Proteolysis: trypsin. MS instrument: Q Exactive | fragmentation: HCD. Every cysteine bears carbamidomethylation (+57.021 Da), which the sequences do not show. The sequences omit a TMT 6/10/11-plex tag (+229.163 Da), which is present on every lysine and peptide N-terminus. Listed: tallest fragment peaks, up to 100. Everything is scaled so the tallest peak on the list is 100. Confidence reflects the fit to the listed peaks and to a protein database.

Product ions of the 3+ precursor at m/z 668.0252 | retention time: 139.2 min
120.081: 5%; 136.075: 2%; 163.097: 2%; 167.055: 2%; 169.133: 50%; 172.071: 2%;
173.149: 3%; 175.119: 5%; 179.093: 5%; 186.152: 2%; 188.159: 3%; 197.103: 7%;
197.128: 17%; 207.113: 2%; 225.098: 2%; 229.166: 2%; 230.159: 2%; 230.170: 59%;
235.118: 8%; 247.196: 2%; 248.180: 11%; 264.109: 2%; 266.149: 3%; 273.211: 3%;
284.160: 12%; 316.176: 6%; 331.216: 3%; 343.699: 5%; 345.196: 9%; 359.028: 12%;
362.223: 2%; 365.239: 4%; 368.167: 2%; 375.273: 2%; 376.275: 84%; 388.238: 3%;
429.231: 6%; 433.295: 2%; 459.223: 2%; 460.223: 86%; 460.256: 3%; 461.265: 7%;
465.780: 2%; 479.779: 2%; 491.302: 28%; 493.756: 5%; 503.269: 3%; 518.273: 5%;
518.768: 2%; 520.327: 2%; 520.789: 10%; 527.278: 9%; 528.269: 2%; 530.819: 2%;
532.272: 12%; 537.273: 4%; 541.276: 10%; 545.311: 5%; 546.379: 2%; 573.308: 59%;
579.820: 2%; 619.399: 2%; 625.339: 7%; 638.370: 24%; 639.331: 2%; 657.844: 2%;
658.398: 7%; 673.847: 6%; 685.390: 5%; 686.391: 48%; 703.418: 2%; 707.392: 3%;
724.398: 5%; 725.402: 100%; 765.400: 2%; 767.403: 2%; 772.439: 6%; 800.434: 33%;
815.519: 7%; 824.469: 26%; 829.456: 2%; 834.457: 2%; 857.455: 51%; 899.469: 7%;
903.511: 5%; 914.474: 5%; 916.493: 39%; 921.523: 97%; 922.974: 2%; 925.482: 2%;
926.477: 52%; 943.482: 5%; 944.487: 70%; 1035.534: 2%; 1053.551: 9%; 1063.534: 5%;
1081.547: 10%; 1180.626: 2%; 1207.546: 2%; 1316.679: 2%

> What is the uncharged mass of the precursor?
2001.054 Da [(m/z − 1.00728) × 3].

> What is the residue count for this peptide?
14 residues long.

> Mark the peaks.
y1 (376.275), y2 (491.302), y3 (638.370), y4 (725.402), y5 (824.469), y6 (921.523), y6^2 (461.265), y10 (1316.679), b1 (345.196), b2 (460.223), b3 (573.308), b4 (686.391), b5 (800.434), b6 (857.455), b7 (944.487), b8 (1081.547), b8^2 (541.276), b10^2 (639.331), y4-H2O (707.392), y6-H2O (903.511), y7-H2O^2 (520.789), b7-H2O (926.477), b8-H2O (1063.534), b8-H2O^2 (532.272), b11-H2O^2 (673.847), a3 (545.311), a4 (658.398), a5 (772.439), a6 (829.456), a7 (916.493), a8 (1053.551), PV-CO internal (169.133), NG internal (172.071), SH-CO internal (197.103), PV internal (197.128), SH internal (225.098), HP internal (235.118), PVS-H2O internal (266.149), PVS internal (284.160), F immonium (120.081), tag ion (230.170)

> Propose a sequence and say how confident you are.
DDILNGSHPVSFDK
Est. probability: 99%
Competing matches: none

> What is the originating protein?
Talin-1 (TLN1, Q9Y490), residues 221 to 234.

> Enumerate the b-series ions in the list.
b1, b2, b3, b4, b5, b6, b7, b8 and b10.